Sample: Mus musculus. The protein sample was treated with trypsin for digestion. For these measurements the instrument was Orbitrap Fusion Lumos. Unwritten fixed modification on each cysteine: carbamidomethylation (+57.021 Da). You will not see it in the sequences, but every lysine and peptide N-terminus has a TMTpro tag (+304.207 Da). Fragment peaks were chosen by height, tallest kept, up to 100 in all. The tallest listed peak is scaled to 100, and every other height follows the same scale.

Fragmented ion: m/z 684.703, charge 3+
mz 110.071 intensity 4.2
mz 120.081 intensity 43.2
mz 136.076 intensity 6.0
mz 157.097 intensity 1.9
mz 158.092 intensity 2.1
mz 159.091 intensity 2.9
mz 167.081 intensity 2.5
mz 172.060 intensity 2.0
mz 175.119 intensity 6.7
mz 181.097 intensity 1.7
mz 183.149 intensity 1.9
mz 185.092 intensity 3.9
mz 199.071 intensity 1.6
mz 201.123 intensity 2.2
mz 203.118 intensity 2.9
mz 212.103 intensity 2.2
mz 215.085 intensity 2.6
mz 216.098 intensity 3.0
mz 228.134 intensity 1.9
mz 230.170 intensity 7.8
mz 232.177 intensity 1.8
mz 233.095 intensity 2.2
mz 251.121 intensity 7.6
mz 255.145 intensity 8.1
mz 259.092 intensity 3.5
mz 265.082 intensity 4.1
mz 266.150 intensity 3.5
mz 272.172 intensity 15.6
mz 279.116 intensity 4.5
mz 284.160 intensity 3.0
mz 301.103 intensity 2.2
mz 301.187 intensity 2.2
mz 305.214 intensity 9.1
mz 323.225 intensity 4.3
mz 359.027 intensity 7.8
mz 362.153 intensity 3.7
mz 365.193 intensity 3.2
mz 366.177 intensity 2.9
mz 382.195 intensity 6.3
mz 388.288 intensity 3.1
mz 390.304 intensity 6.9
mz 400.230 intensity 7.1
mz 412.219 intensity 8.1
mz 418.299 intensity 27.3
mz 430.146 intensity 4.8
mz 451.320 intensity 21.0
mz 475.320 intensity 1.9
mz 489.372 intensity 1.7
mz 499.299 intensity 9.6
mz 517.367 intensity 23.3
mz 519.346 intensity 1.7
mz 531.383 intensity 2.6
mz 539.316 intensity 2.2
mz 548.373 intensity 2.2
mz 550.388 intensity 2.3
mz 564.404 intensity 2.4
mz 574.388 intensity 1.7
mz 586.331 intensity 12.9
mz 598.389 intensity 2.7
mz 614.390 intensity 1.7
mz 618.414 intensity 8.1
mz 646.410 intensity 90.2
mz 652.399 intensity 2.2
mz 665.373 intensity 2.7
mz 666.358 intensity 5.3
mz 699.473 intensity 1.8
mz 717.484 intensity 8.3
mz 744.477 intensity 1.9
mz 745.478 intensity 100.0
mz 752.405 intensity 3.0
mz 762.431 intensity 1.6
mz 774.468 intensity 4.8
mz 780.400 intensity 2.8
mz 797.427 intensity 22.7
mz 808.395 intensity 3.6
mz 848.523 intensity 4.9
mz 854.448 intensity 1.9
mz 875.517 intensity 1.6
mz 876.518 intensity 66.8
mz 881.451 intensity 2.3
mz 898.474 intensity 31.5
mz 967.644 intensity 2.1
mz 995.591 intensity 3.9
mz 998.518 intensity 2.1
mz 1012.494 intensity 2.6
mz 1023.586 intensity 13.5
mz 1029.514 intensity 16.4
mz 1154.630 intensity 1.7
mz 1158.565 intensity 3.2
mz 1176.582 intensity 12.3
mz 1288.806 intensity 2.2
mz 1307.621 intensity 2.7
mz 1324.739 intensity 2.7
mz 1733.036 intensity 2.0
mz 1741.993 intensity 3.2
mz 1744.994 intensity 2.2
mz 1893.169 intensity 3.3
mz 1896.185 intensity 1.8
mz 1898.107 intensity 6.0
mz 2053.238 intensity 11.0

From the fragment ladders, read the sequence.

Precursor m/z = 684.703, charge = 3+, neutral mass = 2051.087 Da.

y fragments, read from the C-terminus, starting with one water and one proton (19.018):
y1 175.119: +156.101 = R
y2 272.172: +97.053 = P
y3 400.230: +128.058 = Q
y4 499.299: +99.069 = V
y5 586.331: +87.032 = S
y7 797.427: +211.096 = a gap that could be N + P
y8 898.474: +101.047 = T
y9 1029.514: +131.040 = M
y10 1176.582: +147.068 = F
y11 1307.621: +131.039 = M
Spacing between the final y ion and MH+: 744.47 = a gap, left open

We read the b series from the N-terminus, starting from a proton (1.007):
b1 418.299: +417.292 = L/I with the terminal +304.21
b2 517.367: +99.068 = V
b3 646.410: +129.043 = E
b4 745.478: +99.068 = V
b5 876.518: +131.040 = M
b6 1023.586: +147.068 = F
b7 1154.630: +131.044 = M

The steps fix LVEVMFMT<gap 211.096>SVQPR, where a mass stands for residues that they leave open. L stands for leucine or isoleucine, which have the same mass.

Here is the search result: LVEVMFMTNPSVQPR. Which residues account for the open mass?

211.096 Da is NP, whose residues add up to 211.096.
Peptide mass: 2051.087 Da (calculated).

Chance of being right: 99%
Fragment annotation:
- 745.478: b4
- 646.410: b3
- 876.518: b5
- 120.081: immonium F
- 898.474: y8
- 418.299: b1
- 517.367: b2
- 797.427: y7
- 1029.514: y9
- 272.172: y2
- 1023.586: b6
- 586.331: y5
- 1176.582: y10
- 499.299: y4
- 305.214: cleaved tag
- 717.484: a4
- 412.219: internal PSVQ
- 618.414: a3
- 255.145: y2-NH3
- 251.121: internal MF-CO
- 400.230: y3
- 390.304: a1
- 175.119: y1
- 666.358: y6-NH3
- 848.523: a5
- 279.116: internal MF
- 995.591: a6
- 185.092: internal PS
- 266.150: internal PSV-H2O
- 1158.565: y10-H2O
- 284.160: internal PSV
- 216.098: internal TN
- 780.400: y7-NH3
- 1307.621: y11
- 665.373: y6-H2O
- 215.085: internal MT-H2O
- 1012.494: y9-NH3
- 167.081: internal PS-H2O
- 881.451: y8-NH3
- 212.103: internal NP
- 233.095: internal MT
- 158.092: y1-NH3
- 228.134: internal VQ
- 157.097: internal PS-CO
- 1154.630: b7
- 489.372: a2